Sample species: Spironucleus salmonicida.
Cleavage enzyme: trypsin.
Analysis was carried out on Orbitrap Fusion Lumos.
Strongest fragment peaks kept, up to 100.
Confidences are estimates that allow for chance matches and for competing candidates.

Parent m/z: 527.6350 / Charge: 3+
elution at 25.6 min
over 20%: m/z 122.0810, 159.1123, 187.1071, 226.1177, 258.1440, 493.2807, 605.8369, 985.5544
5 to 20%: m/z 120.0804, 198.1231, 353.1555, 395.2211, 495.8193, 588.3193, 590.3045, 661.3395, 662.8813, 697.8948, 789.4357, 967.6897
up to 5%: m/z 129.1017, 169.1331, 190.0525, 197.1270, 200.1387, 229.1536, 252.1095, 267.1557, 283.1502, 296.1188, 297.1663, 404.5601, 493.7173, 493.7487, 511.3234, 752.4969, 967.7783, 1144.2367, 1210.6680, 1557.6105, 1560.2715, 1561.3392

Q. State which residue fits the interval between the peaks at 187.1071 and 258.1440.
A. The spacing of 71.0369 matches alanine (A), whose residue mass is 71.0371.

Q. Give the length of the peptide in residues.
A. The peptide is 15 residues long.

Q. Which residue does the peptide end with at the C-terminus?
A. Arginine [R].

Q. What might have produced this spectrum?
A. {"SVALPQPVKANFPGR": "99%"}

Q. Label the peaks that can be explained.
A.
* 985.5544 = y9
* 159.1123 = a2
* 605.8369 = y11++
* 493.2807 = y9++
* 187.1071 = b2
* 226.1177 = int. PQ
* 258.1440 = b3
* 789.4357 = y7
* 661.3395 = y6
* 120.0804 = imm F
* 198.1231 = int. PQ-CO
* 590.3045 = y5
* 697.8948 = y13++
* 395.2211 = y7++
* 1210.6680 = y11
* 169.1331 = int. PV-CO
* 200.1387 = int. KA
* 197.1270 = int. PV

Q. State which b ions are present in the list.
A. b2 and b3.

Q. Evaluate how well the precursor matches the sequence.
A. Against the calculated m/z of 527.6351, the error is -0.2 ppm.